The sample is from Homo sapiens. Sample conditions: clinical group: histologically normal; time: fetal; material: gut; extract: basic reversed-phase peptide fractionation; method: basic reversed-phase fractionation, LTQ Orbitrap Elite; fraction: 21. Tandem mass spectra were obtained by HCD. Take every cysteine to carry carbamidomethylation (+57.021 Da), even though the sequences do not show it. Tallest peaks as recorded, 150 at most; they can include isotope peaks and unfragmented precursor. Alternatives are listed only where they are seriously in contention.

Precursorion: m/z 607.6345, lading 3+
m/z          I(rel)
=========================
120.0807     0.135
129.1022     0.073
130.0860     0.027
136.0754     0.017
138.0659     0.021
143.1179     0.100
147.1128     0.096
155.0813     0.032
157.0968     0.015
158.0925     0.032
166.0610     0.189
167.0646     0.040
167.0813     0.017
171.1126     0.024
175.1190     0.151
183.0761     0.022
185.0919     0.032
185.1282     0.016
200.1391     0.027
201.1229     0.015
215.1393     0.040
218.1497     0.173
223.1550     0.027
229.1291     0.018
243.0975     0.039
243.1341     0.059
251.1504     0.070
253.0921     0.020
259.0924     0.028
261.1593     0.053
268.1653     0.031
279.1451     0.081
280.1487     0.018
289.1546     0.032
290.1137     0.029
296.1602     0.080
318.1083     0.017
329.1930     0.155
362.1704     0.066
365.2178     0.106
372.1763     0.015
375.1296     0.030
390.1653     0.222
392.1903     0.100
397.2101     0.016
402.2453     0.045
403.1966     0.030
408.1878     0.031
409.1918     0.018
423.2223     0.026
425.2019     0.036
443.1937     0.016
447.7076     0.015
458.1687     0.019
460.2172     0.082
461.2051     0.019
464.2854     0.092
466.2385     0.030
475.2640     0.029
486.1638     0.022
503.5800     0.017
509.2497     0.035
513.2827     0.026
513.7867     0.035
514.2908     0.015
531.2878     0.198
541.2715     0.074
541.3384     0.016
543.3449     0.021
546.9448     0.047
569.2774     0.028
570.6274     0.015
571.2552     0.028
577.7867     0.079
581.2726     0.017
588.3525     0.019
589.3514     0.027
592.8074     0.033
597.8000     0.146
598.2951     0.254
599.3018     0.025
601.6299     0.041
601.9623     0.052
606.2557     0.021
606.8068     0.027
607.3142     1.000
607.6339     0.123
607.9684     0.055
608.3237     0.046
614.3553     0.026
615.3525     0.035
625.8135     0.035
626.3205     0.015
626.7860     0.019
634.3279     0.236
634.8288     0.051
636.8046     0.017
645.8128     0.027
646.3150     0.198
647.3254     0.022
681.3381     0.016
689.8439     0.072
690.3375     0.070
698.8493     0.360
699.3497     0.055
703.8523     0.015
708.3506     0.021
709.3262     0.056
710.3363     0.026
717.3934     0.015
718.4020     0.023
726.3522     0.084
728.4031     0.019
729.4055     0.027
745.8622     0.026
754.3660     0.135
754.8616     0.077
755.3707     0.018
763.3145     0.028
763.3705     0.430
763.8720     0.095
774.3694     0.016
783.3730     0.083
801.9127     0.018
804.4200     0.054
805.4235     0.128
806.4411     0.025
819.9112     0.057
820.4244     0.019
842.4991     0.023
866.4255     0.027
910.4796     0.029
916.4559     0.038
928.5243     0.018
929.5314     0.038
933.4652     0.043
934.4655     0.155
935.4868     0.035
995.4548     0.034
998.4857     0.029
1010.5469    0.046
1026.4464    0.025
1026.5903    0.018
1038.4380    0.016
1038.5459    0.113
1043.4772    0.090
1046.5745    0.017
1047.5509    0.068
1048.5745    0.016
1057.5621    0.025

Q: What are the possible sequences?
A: {"[-17.0265]-QALEELRSQHDEQVR": 0.99}

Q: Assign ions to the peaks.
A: 175.12 -> y1, 402.25 -> y3, 531.29 -> y4, 646.32 -> y5, 783.37 -> y6, 392.19 -> y6 2+, 577.79 -> y9 2+, 634.33 -> y10 2+, 698.85 -> y11 2+, 763.37 -> y12 2+, 509.25 -> y12 3+, 819.91 -> y13 2+, 546.94 -> y13 3+, 570.63 -> y14 3+, 183.08 -> b2, 296.16 -> b3, 425.20 -> b4, 645.81 -> b11 2+, 158.09 -> y1-NH3, 513.28 -> y4-H2O, 447.71 -> y7-NH3 2+, 569.28 -> y9-NH3 2+, 625.81 -> y10-NH3 2+, 689.84 -> y11-H2O 2+, 754.37 -> y12-H2O 2+, 805.42 -> b7-H2O, 636.80 -> b11-H2O 2+, 155.08 -> a2, 268.17 -> a3, 397.21 -> a4, 601.63 -> p-H2O 3+, 601.96 -> p-NH3 3+, 607.63 -> p 3+, 372.18 -> internal LEE, 514.29 -> y4-H2O 13C, 607.97 -> p 3+ 13C, 626.32 -> y10-NH3 2+ 13C, 634.83 -> y10 2+ 13C, 699.35 -> y11 2+ 13C, 754.86 -> y12-H2O 2+ 13C, 763.87 -> y12 2+ 13C